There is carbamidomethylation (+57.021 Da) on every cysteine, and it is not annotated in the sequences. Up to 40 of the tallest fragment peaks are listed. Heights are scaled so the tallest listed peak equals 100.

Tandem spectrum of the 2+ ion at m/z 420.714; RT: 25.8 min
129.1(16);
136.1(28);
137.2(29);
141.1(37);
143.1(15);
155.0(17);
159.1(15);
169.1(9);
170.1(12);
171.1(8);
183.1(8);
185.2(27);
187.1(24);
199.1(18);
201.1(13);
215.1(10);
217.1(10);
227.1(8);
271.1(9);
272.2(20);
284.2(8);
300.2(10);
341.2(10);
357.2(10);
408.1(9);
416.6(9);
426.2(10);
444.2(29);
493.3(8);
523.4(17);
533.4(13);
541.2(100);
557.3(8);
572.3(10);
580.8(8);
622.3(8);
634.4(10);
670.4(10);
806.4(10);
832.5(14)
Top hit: LWPSGDR(+10.01)
ID confidence: 0.99
Mods: a heavy SILAC label on R7
Chemical formula: C31[13C]6H55N7[15N]4O11
Theoretical neutral mass: 839.4165 Da
Share of listed intensity explained: 36%
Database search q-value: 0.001
Source protein: Bifunctional phosphoribosylaminoimidazole carboxylase/phosphoribosylaminoimidazole succinocarboxamide synthetase (PAICS, P22234)
Position in protein: 216-222
Protein's organism: Homo sapiens
Measured neutral mass: 839.413 Da
Residues the ladder does not order: L1-W2, G5-D6
Identified fragments:
129.1(16) ?;
136.1(28) ?;
137.2(29) ?;
141.1(37) ?;
143.1(15) ?;
155.0(17) ?;
159.1(15) imm. W;
169.1(9) ?;
170.1(12) ?;
171.1(8) ?;
183.1(8) ?;
185.2(27) y1;
187.1(24) ?;
199.1(18) ?;
201.1(13) ?;
215.1(10) ?;
217.1(10) ?;
227.1(8) ?;
271.1(9) y5++;
272.2(20) a2;
284.2(8) ?;
300.2(10) y2 or b2;
341.2(10) ?;
357.2(10) y3;
408.1(9) ?;
416.6(9) ?;
426.2(10) y4-H2O;
444.2(29) y4;
493.3(8) ?;
523.4(17) ?;
533.4(13) ?;
541.2(100) y5;
557.3(8) ?;
572.3(10) ?;
580.8(8) ?;
622.3(8) ?;
634.4(10) ?;
670.4(10) ?;
806.4(10) ?;
832.5(14) ?

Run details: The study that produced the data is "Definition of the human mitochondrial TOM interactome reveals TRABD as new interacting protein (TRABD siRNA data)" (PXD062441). organism=Homo sapiens. Digestion enzyme: trypsin. MS instrument: Orbitrap Ascend | fragmentation: HCD. Fragment masses are of low resolution, good to about 0.5 m/z.